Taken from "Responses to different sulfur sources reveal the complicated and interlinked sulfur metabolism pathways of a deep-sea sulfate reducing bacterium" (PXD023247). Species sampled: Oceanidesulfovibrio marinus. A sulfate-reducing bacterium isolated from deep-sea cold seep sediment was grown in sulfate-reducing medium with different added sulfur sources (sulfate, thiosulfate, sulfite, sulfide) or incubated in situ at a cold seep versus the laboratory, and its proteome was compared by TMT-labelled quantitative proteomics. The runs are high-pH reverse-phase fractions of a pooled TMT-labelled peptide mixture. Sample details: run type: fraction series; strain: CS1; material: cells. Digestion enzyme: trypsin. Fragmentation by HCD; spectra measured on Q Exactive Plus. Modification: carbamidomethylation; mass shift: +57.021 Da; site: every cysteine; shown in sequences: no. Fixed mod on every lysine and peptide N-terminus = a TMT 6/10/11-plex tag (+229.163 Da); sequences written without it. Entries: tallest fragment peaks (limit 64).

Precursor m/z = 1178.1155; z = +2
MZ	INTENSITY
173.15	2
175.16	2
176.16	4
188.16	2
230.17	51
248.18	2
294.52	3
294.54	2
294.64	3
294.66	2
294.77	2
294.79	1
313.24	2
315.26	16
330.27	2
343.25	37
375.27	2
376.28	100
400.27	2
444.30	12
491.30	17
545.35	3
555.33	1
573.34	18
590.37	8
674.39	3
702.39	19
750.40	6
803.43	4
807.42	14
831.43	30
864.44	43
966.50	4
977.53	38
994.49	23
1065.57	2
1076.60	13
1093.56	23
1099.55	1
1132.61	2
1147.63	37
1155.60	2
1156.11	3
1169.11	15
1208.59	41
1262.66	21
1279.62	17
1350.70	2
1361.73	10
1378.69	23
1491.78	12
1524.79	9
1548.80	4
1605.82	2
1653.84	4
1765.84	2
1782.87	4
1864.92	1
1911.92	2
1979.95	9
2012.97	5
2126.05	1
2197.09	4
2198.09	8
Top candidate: ITEEEYVDAVLGGCVDK (99%)
Monoisotopic mass: 2354.2081 Da; Precursor mass error: +3.5 ppm; Share of listed intensity explained: 93%; Bonds covered: 16 of 16; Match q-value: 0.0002; Protein match: Alpha-hydroxy-acid oxidizing protein (DQK91_06525, A0A6P1ZI89); Protein positions: 97-113; Species: Oceanidesulfovibrio marinus; Precursor neutral mass: 2354.216 Da
Fragment ions: y1 +K (376.28); y2 +D (491.30); y3 +V (590.37); y4 +C (750.40); y5 +G (807.42); y6 +G (864.44); y7 +L (977.53); y8 +V (1076.60); y9 +A (1147.63); y10 +D (1262.66); y11 +V (1361.73); y12 +Y (1524.79); y13 +E (1653.84); y14 +E (1782.87); y15 +E (1911.92); y16 +T (2012.97); b1 +I (343.25); b2 +T (444.30); b3 +E (573.34); b4 +E (702.39); b5 +E (831.43); b6 +Y (994.49); b7 +V (1093.56); b8 +D (1208.59); b9 +A (1279.62); b10 +V (1378.69); b11 +L (1491.78); b12 +G (1548.80); b13 +G (1605.82); b14 +C (1765.84); b15 +V (1864.92); b16 +D (1979.95); b3-H2O (555.33); a1 (315.26); a3 (545.35); a4 (674.39); a5 (803.43); a6 (966.50); a7 (1065.57); a10 (1350.70); precursor-H2O++ (1169.11); tag ion (230.17)